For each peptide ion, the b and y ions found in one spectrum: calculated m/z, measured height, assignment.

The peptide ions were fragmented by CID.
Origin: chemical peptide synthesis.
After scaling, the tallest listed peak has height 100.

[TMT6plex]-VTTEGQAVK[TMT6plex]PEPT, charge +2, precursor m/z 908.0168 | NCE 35
[329.239 5] [b1]
[430.286 2] [b2]
[443.214 3] [y4]
[531.334 3] [b3]
[642.854 1] [y10++]
[660.377 12] [b4]
[686.914 86] [b9++]
[717.398 3] [b5]
[735.440 6] [b10++]
[800.472 100] [y5]
[845.457 12] [b6]
[848.488 5] [b12++]
[916.494 9] [b7]
[970.577 5] [y7]
[1015.562 16] [b8]
[1155.657 9] [y9]
[1284.700 3] [y10]
[1372.820 13] [b9]
[1385.747 2] [y11]
[1486.795 5] [y12]
[1598.915 1] [b11]

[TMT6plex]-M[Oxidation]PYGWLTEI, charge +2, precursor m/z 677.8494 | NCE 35
[261.145 21] [y2]
[362.192 29] [y3]
[377.206 86] [b1]
[474.258 7] [b2]
[475.276 71] [y4]
[637.322 50] [b3]
[661.356 86] [y5]
[694.343 14] [b4]
[718.377 14] [y6]
[880.422 93] [b5]
[881.440 43] [y7]
[978.493 43] [y8]
[993.507 100] [b6]
[1094.554 64] [b7]
[1223.597 14] [b8]

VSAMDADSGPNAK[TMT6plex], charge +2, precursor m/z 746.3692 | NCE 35
[258.145 2] [b3]
[376.276 35] [y1]
[389.185 5] [b4]
[401.735 1] [y6++]
[447.313 15] [y2]
[459.248 5] [y7++]
[494.767 3] [y8++]
[504.212 12] [b5]
[552.280 4] [y9++]
[561.356 4] [y3]
[575.249 11] [b6]
[617.800 18] [y10++]
[653.319 22] [y11++]
[658.409 73] [y4]
[690.276 29] [b7]
[696.835 11] [y12++]
[715.430 100] [y5]
[777.308 14] [b8]
[802.462 72] [y6]
[834.330 21] [b9]
[917.489 47] [y7]
[931.383 2] [b10]
[988.526 25] [y8]
[1045.426 6] [b11]
[1103.553 21] [y9]
[1116.463 21] [b12]
[1234.594 1] [y10]

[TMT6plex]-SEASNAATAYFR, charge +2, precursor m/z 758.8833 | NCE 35
[317.202 26] [b1]
[322.187 14] [y2]
[400.208 8] [y7++]
[446.245 93] [b2]
[457.230 4] [y8++]
[485.251 25] [y3]
[500.746 4] [y9++]
[517.282 48] [b3]
[536.265 7] [y10++]
[556.288 19] [y4]
[600.786 7] [y11++]
[604.314 32] [b4]
[657.336 26] [y5]
[718.357 82] [b5]
[728.373 67] [y6]
[789.394 56] [b6]
[799.410 27] [y7]
[860.431 51] [b7]
[913.453 34] [y8]
[961.479 44] [b8]
[1000.485 55] [y9]
[1032.516 60] [b9]
[1071.522 100] [y10]
[1195.579 38] [b10]
[1200.564 33] [y11]
[1342.648 59] [b11]

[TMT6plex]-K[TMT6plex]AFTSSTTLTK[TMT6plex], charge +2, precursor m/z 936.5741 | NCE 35
[376.276 50] [y1]
[477.323 52] [y2]
[497.310 1] [b5++]
[540.826 4] [b6++]
[587.428 88] [b1]
[590.407 29] [y3]
[591.350 14] [b7++]
[641.874 12] [b8++]
[643.364 1] [y10++]
[658.465 43] [b2]
[691.455 28] [y4]
[698.416 8] [b9++]
[748.940 8] [b10++]
[792.503 23] [y5]
[805.534 44] [b3]
[879.535 32] [y6]
[906.581 55] [b4]
[966.567 41] [y7]
[993.613 17] [b5]
[1067.615 51] [y8]
[1080.645 15] [b6]
[1181.693 17] [b7]
[1214.683 55] [y9]
[1282.741 27] [b8]
[1285.720 100] [y10]
[1395.825 39] [b9]
[1496.872 40] [b10]

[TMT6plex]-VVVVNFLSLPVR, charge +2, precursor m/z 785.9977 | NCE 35
[329.239 51] [b1]
[371.240 12] [y3]
[428.307 46] [b2]
[484.324 7] [y4]
[527.375 48] [b3]
[571.356 16] [y5]
[572.348 4] [y10++]
[626.444 29] [b4]
[684.440 13] [y6]
[740.487 41] [b5]
[831.509 15] [y7]
[887.555 26] [b6]
[945.552 50] [y8]
[1000.639 23] [b7]
[1044.620 65] [y9]
[1087.671 19] [b8]
[1143.688 67] [y10]
[1200.755 5] [b9]
[1242.757 100] [y11]
[1396.877 6] [b11]

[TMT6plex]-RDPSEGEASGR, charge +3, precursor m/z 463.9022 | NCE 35
[175.119 7] [y1]
[193.639 15] [b1++]
[232.140 3] [y2]
[251.153 100] [b2++]
[260.130 1] [y5++]
[288.640 1] [y6++]
[299.679 3] [b3++]
[319.172 6] [y3]
[343.195 7] [b4++]
[353.162 2] [y7++]
[386.271 22] [b1]
[390.210 27] [y4]
[396.678 2] [y8++]
[407.716 28] [b5++]
[436.227 7] [b6++]
[445.204 6] [y9++]
[500.749 20] [b7++]
[501.298 23] [b2]
[502.718 6] [y10++]
[519.252 6] [y5]
[536.267 13] [b8++]
[576.274 32] [y6]
[579.783 16] [b9++]
[608.294 27] [b10++]
[705.316 8] [y7]
[792.348 2] [y8]
[871.447 2] [b6]
[889.401 48] [y9]

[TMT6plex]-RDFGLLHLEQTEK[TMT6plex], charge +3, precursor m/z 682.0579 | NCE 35
[251.153 4] [b2++]
[303.687 1] [y3++]
[376.276 30] [y1]
[386.271 4] [b1]
[409.740 4] [b5++]
[466.282 23] [b6++]
[488.779 2] [y6++]
[501.298 18] [b2]
[505.318 26] [y2]
[534.811 79] [b7++]
[557.309 24] [y7++]
[591.353 87] [b8++]
[606.366 42] [y3]
[613.851 13] [y8++]
[648.367 13] [b3]
[655.875 100] [b9++]
[670.393 16] [y9++]
[705.388 5] [b4]
[719.904 52] [b10++]
[734.425 33] [y4]
[770.428 14] [b11++]
[772.438 20] [y11++]
[818.472 9] [b5]
[829.951 3] [y12++]
[834.949 22] [b12++]
[863.467 49] [y5]
[931.556 23] [b6]
[976.551 28] [y6]
[1068.615 7] [b7]
[1113.610 8] [y7]
[1181.699 1] [b8]

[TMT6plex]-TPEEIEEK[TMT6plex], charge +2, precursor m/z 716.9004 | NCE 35
[331.218 37] [b1]
[376.276 22] [y1]
[505.318 23] [y2]
[551.795 7] [y7++]
[557.313 12] [b3]
[634.361 20] [y3]
[686.356 23] [b4]
[747.445 19] [y4]
[799.440 8] [b5]
[876.488 16] [y5]
[928.482 16] [b6]
[1005.530 3] [y6]
[1057.525 12] [b7]
[1102.583 100] [y7]

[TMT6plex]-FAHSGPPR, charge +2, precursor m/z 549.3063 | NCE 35
[175.119 13] [y1]
[272.172 4] [y2]
[325.672 2] [y6++]
[336.687 3] [b4++]
[361.191 5] [y7++]
[365.198 33] [b5++]
[369.224 21] [y3]
[377.239 67] [b1]
[413.724 86] [b6++]
[426.246 35] [y4]
[448.276 73] [b2]
[462.250 15] [b7++]
[513.278 54] [y5]
[585.335 61] [b3]
[650.337 75] [y6]
[672.367 40] [b4]
[721.374 100] [y7]
[729.388 78] [b5]
[826.441 14] [b6]
[923.494 14] [b7]

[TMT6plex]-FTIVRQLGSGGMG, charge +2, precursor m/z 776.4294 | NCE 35
[321.123 1] [y4]
[377.239 19] [b1]
[408.155 2] [y5]
[465.176 5] [y6]
[478.286 18] [b2]
[487.803 10] [b6++]
[537.790 2] [y11++]
[544.345 11] [b7++]
[572.856 10] [b8++]
[578.260 5] [y7]
[588.314 6] [y12++]
[591.370 23] [b3]
[616.372 16] [b9++]
[644.882 17] [b10++]
[673.393 100] [b11++]
[690.439 45] [b4]
[706.319 7] [y8]
[738.913 78] [b12++]
[846.540 16] [b5]
[862.420 21] [y9]
[961.488 27] [y10]
[974.598 5] [b6]
[1074.572 19] [y11]
[1087.682 14] [b7]
[1144.704 6] [b8]
[1175.620 56] [y12]
[1231.736 3] [b9]
[1288.757 3] [b10]
[1345.779 7] [b11]

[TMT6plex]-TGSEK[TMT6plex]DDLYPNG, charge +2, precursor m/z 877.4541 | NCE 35
[287.135 6] [y3]
[450.198 2] [y4]
[538.803 24] [b6++]
[575.801 1] [y8++]
[596.317 60] [b7++]
[604.314 4] [b4]
[652.859 27] [b8++]
[678.309 2] [y6]
[712.349 2] [y11++]
[734.390 100] [b9++]
[782.917 7] [b10++]
[839.938 19] [b11++]
[961.572 1] [b5]
[1076.599 6] [b6]
[1150.594 2] [y8]
[1191.626 7] [b7]
[1304.710 5] [b8]
[1423.690 2] [y11]
[1467.773 14] [b9]

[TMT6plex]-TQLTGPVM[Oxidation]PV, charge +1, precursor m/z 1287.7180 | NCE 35
[459.276 8] [b2]
[558.296 1] [y5]
[572.361 16] [b3]
[615.317 2] [y6]
[673.408 41] [b4]
[716.365 3] [y7]
[730.430 27] [b5]
[827.482 4] [b6]
[829.449 2] [y8]
[926.551 64] [b7]
[957.507 2] [y9]
[1073.586 100] [b8]
[1170.639 33] [b9]

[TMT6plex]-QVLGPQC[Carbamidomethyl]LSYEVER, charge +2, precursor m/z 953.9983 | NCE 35
[358.229 44] [b1]
[403.230 7] [y3]
[457.297 50] [b2]
[532.273 3] [y4]
[570.381 52] [b3]
[627.403 28] [b4]
[640.801 3] [y10++]
[669.311 1] [y11++]
[695.336 6] [y5]
[724.456 2] [b5]
[725.853 2] [y12++]
[782.368 14] [y6]
[852.514 12] [b6]
[895.452 8] [y7]
[1012.545 8] [b7]
[1055.483 10] [y8]
[1125.629 10] [b8]
[1183.541 2] [y9]
[1212.661 8] [b9]
[1280.594 44] [y10]
[1337.615 100] [y11]
[1375.724 4] [b10]
[1450.699 56] [y12]
[1504.767 13] [b11]
[1549.768 36] [y13]
[1603.835 4] [b12]
[1732.878 17] [b13]